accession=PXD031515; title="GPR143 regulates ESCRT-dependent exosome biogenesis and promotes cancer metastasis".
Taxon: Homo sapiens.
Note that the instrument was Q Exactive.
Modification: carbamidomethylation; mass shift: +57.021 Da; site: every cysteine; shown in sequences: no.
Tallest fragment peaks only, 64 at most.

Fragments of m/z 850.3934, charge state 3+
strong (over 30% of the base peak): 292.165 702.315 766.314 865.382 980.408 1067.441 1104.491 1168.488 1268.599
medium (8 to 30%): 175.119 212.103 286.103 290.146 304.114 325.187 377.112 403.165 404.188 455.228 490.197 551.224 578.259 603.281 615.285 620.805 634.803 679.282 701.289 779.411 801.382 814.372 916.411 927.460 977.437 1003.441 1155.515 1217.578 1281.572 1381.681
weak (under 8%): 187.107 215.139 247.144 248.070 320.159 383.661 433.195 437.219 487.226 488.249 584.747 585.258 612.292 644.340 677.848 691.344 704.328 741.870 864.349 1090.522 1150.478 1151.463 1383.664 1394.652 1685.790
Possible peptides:
#1 YKYPNISCELLTSDVSQM(ox)NDR (almost certain, 99%)
Modifications: oxidation on M18; Chemical formula: C107H169N29O39S2; Calculated monoisotopic mass: 2548.1574 Da; Precursor mass error: +0.4 ppm; Share of listed intensity explained: 89%; Bond coverage: 15 of 20; Protein: Serine/threonine-protein phosphatase 6 regulatory subunit 3 (PPP6R3, Q5H9R7); Location: 75-95; Precursor neutral mass: 2548.158 Da; Order not fixed by the main ion series: Y1-K2, P4-I6, S7-E9
Fragment ions: 766.314 y6, 1168.488 y10, 1067.441 y9, 702.315 y6-CH4SO, 865.382 y7, 292.165 b2, 1268.599 b10, 980.408 y8, 1104.491 y10-CH4SO, 455.228 b3, 1155.515 b9, 679.282 y5, 1003.441 y9-CH4SO, 551.224 y4, 175.119 y1, 1281.572 y11, 779.411 b6, 801.382 y7-CH4SO, 1381.681 b11, 377.112 SCE internal, 916.411 y8-CH4SO, 404.188 y3, 212.103 PN internal, 490.197 ISCE internal, 286.103 TSD-H2O internal, 304.114 TSD internal, 325.187 PNI internal, 578.259 b9 2+, 1217.578 y11-CH4SO, 634.803 b10 2+, 403.165 CEL internal, 701.289 PNISCE internal, 290.146 y2, 615.285 y5-CH4SO, 215.139 LT internal, 741.870 b12 2+, 248.070 SC internal, 691.344 b11 2+, 187.107 VS internal, 487.226 y4-CH4SO, 585.258 y10 2+ 13C, 1150.478 y10-H2O, 488.249 YPNI internal, 1394.652 y12, 383.661 y6 2+, 433.195 y7 2+, 437.219 b3-H2O, 1151.463 y10-NH3, 584.747 y10 2+